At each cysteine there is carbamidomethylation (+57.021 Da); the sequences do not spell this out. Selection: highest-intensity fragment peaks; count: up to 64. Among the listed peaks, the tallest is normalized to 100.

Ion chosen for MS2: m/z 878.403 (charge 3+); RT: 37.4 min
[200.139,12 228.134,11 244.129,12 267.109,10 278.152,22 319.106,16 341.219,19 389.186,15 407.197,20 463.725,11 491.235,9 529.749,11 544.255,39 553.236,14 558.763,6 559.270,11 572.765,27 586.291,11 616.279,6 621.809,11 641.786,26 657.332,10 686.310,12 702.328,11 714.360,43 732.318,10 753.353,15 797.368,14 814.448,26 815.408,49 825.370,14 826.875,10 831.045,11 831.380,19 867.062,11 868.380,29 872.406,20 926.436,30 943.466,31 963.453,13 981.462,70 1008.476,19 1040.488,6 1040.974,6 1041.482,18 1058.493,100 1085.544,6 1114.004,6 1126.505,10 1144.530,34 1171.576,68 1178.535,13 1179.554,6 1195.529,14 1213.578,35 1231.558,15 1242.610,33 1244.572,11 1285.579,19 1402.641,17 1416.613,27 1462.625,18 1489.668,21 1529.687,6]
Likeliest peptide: AATN[Deamidated]GHSIDIYSCALDQTGLHEMK [0.95]
Mods: deamidation on N4
Calculated mass: 2632.1898 Da
Share of listed intensity explained: 74%
Bond coverage: 18 of 23
From protein: Protein transport protein SEC23 (NEZAVI_LOCUS3191, A0A9P0E633)
Residues: 343-366
Taxon: Nezara viridula
Measured neutral mass: 2632.187 Da
Order taken from the database: N4-H6, S7-I8, M23-K24
Assignments: 278.152 y2 | 407.197 y3 | 544.255 y4 | 657.332 y5 | 714.360 y6 | 815.408 y7 | 943.466 y8 | 1058.493 y9 | 529.749 y9++ | 1171.576 y10 | 586.291 y10++ | 1242.610 y11 | 621.809 y11++ | 1402.641 y12 | 1489.668 y13 | 826.875 y14++ | 1195.529 y21++ | 831.045 y22+++ | 244.129 b3 | 553.236 b6 | 753.353 b8 | 868.380 b9 | 981.462 b10 | 491.235 b10++ | 1144.530 b11 | 572.765 b11++ | 1231.558 b12 | 616.279 b12++ | 1462.625 b14 | 1114.004 b21++ | 1178.535 b22++ | 389.186 y3-H2O | 926.436 y8-NH3 | 463.725 y8-NH3++ | 1040.488 y9-H2O | 963.453 b10-H2O | 1126.505 b11-H2O | 872.406 parent-H2O+++ | 267.109 HE internal | 319.106 SCA internal | 831.380 y22+++ isotope

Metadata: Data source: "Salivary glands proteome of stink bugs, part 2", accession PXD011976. Organism of origin: Nezara viridula. Sample details: material: salivary glands; sex and stage: mature female; extract: soluble protein extract, trypsin digest. The enzyme used for digestion was trypsin. The mass spectrometer used for acquisition was Q Exactive Plus.